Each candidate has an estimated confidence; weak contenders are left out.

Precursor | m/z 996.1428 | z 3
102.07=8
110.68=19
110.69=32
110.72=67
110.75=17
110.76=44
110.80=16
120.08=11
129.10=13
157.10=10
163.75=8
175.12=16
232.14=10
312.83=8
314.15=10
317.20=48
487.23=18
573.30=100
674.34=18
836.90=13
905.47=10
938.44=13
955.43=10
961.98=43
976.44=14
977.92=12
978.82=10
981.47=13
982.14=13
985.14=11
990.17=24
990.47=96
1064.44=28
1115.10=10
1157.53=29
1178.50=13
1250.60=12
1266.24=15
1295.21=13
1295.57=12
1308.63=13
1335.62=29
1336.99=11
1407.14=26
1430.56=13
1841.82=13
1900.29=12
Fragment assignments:
| m/z | ion |
|---|---|
| 175.12 | y1 |
| 317.20 | y3 |
| 674.34 | y6 |
| 573.30 | y10^2 |
| 961.98 | y17^2 |
| 1250.60 | y23^2 |
| 487.23 | b4 |
| 1064.44 | b10 |
| 1841.82 | b17 |
| 1335.62 | b24^2 |
| 990.47 | precursor-NH3^3 |
| 120.08 | immonium F |
ID: NTRDGGFSNDIHANVQDVRTDIEDAAR
ID confidence: low
Not ruled out: nothing close

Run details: The sample was prepared from Acididesulfobacillus acetoxydans. Protease: trypsin. Spectra were recorded on Orbitrap Exploris 480 using HCD fragmentation.